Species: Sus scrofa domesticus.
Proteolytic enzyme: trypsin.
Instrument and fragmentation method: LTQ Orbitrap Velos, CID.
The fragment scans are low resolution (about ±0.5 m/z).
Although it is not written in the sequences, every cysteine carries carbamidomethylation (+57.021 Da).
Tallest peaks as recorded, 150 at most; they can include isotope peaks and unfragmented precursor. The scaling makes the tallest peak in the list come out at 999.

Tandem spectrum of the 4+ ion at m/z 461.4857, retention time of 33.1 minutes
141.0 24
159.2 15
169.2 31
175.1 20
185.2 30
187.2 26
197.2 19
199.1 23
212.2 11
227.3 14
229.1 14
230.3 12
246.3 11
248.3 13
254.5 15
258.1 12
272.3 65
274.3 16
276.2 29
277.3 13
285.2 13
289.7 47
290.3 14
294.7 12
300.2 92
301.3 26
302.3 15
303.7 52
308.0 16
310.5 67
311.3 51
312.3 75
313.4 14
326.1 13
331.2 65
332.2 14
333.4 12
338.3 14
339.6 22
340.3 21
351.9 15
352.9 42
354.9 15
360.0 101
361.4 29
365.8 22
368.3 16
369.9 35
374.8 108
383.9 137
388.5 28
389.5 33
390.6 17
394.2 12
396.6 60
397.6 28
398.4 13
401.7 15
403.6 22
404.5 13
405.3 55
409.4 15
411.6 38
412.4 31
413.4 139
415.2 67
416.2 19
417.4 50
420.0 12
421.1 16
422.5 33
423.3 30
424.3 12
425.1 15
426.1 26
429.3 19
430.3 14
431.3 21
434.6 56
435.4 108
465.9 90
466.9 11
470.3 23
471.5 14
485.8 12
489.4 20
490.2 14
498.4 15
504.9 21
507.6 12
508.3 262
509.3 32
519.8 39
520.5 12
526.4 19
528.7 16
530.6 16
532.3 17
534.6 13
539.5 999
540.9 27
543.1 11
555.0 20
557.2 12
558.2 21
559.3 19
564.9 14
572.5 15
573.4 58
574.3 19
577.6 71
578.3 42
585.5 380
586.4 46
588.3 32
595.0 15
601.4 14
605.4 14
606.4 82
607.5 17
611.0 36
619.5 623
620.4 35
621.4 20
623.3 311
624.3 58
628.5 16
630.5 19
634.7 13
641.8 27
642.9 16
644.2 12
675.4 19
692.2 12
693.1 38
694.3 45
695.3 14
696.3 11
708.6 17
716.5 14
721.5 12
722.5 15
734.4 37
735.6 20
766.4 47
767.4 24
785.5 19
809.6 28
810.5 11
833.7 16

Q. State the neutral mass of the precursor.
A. Using (m/z − 1.00728) × 4, the mass is 1841.914 Da.

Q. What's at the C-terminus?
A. Lysine, i.e. K.

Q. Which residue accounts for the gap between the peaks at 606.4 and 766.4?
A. Here the gap is 160.0, a match for cysteine (C) with carbamidomethylation with its residue mass of 160.0.

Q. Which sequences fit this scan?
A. KTTGAFCFPVDSQTRK (99%)

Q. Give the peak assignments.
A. 331.2: b3, 360.0: y9^3, 374.8: b7-H2O^2, 383.9: b7^2, 413.4: y10^3, 465.9: y8^2, 539.5: y9^2, 606.4: b6, 607.5: b6 isotope, 619.5: y5 or y10^2, 734.4: y6, 735.6: y6 isotope, 766.4: b7, 767.4: b7 isotope

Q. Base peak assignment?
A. The peak at m/z 539.5 belongs to y9^2, i.e. the last 9 residues (FPVDSQTRK), charge 2+.

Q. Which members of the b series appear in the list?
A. b3, b6 and b7.

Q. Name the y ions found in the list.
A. y6, y8, y9 and y10.